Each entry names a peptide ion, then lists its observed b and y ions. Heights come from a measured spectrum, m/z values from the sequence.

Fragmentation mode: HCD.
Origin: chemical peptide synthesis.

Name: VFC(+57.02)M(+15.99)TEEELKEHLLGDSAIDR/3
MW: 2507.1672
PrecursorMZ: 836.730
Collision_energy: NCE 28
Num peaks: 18
175.119 568 y1
247.144 411 b2
407.175 364 b3
548.791 101 y10++
561.299 379 y5
677.360 251 y12++
733.348 999 y7
733.902 143 y13++
775.337 148 b12++
798.423 315 y14++
846.432 875 y8
862.944 325 y15++
888.421 147 b14++
927.466 369 y16++
959.516 357 y9
977.989 824 y17++
1051.507 518 y18++
1131.522 622 y19++

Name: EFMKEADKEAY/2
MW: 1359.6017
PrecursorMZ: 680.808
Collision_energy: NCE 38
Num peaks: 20
182.081 999 y1
253.118 299 y2
277.118 765 b2
477.232 77 y8++
490.231 30 b8++
510.256 169 y4
536.254 80 b4
542.753 17 y9++
554.753 48 b9++
616.287 44 y10++
625.283 75 y5
665.296 176 b5
696.320 108 y6
736.333 98 b6
825.362 129 y7
851.360 92 b7
953.457 163 y8
979.455 39 b8
1084.498 63 y9
1108.498 23 b9

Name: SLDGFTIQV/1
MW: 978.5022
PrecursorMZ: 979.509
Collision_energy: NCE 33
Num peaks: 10
118.086 31 y1
201.123 749 b2
246.145 999 y2
316.150 708 b3
359.229 150 y3
373.172 561 b4
460.277 37 y4
520.240 344 b5
621.288 632 b6
734.372 132 b7